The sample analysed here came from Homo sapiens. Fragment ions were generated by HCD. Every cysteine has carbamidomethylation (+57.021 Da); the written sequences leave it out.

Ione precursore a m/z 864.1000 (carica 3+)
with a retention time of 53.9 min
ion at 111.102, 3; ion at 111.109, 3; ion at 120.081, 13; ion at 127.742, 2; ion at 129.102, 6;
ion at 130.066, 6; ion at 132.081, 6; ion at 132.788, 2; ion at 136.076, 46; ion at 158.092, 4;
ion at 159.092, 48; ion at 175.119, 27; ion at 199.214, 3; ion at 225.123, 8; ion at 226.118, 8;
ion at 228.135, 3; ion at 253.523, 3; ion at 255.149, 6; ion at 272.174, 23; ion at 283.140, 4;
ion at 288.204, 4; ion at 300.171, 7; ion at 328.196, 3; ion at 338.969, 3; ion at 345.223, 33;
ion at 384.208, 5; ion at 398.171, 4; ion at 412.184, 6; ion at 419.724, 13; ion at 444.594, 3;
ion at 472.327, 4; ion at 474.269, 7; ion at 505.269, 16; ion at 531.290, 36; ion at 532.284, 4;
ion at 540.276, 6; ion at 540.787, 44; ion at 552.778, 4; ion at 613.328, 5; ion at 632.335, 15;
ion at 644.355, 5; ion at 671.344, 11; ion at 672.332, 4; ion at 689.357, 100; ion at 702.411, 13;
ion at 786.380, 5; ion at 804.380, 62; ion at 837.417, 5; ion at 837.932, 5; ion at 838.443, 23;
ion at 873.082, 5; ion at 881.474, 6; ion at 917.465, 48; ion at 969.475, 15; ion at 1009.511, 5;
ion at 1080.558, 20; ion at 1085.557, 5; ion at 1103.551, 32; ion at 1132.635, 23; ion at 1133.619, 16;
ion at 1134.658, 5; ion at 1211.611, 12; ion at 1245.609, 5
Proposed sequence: (+42.01)-SLPQGEKVQAMYIWIDGTGEGLR
Chance of being right: 99%
Alternative assignments: none found
Molecular formula: C115H180N30O36S; Calculated mass: 2589.2897 Da; Explained intensity: 75%; Backbone bonds with an ion: 14 of 22; Species: Homo sapiens; Measured neutral mass: 2589.278 Da; Stretches of unproven order: S1-V8, Y12-I13
Interpreted peaks:
ion at 111.102, 3 unknown; ion at 111.109, 3 unknown; ion at 120.081, 13 unknown; ion at 127.742, 2 unknown; ion at 129.102, 6 unknown;
ion at 130.066, 6 unknown; ion at 132.081, 6 unknown; ion at 132.788, 2 unknown; ion at 136.076, 46 imm Y; ion at 158.092, 4 y1-NH3;
ion at 159.092, 48 imm W; ion at 175.119, 27 y1; ion at 199.214, 3 unknown; ion at 225.123, 8 b2-H2O; ion at 226.118, 8 int(PQ);
ion at 228.135, 3 int(VQ); ion at 253.523, 3 unknown; ion at 255.149, 6 unknown; ion at 272.174, 23 int(IW-CO); ion at 283.140, 4 int(PQG);
ion at 288.204, 4 y2; ion at 300.171, 7 int(IW); ion at 328.196, 3 y3-NH3; ion at 338.969, 3 unknown; ion at 345.223, 33 y3;
ion at 384.208, 5 unknown; ion at 398.171, 4 unknown; ion at 412.184, 6 int(PQGE); ion at 419.724, 13 unknown; ion at 444.594, 3 unknown;
ion at 472.327, 4 unknown; ion at 474.269, 7 y4; ion at 505.269, 16 b9++; ion at 531.290, 36 y5; ion at 532.284, 4 b10-NH3++;
ion at 540.276, 6 int(PQGEK); ion at 540.787, 44 b10++; ion at 552.778, 4 unknown; ion at 613.328, 5 unknown; ion at 632.335, 15 y6;
ion at 644.355, 5 unknown; ion at 671.344, 11 y7-H2O; ion at 672.332, 4 y7-NH3; ion at 689.357, 100 y7; ion at 702.411, 13 unknown;
ion at 786.380, 5 y8-H2O; ion at 804.380, 62 y8; ion at 837.417, 5 b14++; ion at 837.932, 5 unknown; ion at 838.443, 23 unknown;
ion at 873.082, 5 unknown; ion at 881.474, 6 b8; ion at 917.465, 48 y9; ion at 969.475, 15 unknown; ion at 1009.511, 5 unknown;
ion at 1080.558, 20 b10; ion at 1085.557, 5 y10-H2O; ion at 1103.551, 32 y10; ion at 1132.635, 23 unknown; ion at 1133.619, 16 unknown;
ion at 1134.658, 5 unknown; ion at 1211.611, 12 b11; ion at 1245.609, 5 unknown